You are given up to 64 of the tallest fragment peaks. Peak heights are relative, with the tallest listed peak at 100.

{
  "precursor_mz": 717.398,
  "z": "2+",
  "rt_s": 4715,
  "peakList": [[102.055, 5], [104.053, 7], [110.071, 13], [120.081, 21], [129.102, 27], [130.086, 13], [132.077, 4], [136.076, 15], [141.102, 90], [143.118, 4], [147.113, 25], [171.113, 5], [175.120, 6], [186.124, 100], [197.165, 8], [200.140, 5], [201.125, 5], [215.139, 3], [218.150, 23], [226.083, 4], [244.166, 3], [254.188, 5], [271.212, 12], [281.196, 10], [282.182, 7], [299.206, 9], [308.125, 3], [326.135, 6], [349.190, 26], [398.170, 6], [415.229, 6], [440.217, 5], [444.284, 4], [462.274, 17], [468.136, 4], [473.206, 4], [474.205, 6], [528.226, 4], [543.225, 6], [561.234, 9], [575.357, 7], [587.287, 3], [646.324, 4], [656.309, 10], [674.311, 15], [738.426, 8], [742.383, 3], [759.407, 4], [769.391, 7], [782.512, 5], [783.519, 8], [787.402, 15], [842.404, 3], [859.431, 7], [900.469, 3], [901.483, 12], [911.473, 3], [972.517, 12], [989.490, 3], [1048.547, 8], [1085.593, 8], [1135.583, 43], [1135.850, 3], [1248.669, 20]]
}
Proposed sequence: K[+57.0215]LSFYYLIMAK [0.50]; alternatively [+57.0215]-KLSFYYLIMAK [0.40]
The peaks do not settle the modification site.
Protein match: Alpha-2-macroglobulin (A2M, P01023)
Organism: Homo sapiens
Measured neutral mass: 1432.781 Da
Annotated peaks, taking the likeliest candidate: y1 at 147.113, y2 at 218.150, y3 at 349.190, y4 at 462.274, y5 at 575.357, y6 at 738.426, y7 at 901.483, y8 at 1048.547, y9 at 1135.583, y10 at 1248.669, b2 at 299.206, b6 at 859.431, b7 at 972.517, b8 at 1085.593, y1-H2O at 129.102, y1-NH3 at 130.086, y2-H2O at 200.140, y2-NH3 at 201.125, b2-H2O at 281.196, b2-NH3 at 282.182, b6-NH3 at 842.404, a2 at 271.212, internal SFY at 398.170, internal YYL at 440.217, internal FYY at 474.205, internal SFYY at 561.234, internal FYYL at 587.287, immonium M at 104.053, immonium F at 120.081, immonium Y at 136.076

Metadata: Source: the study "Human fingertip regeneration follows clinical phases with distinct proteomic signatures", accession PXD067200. Sample: Homo sapiens. Sample details: material: wound fluid; clinical group: fingertip amputation wound; treatment: silicone finger cap. Digestion: trypsin. MS/MS acquired on Q Exactive HF.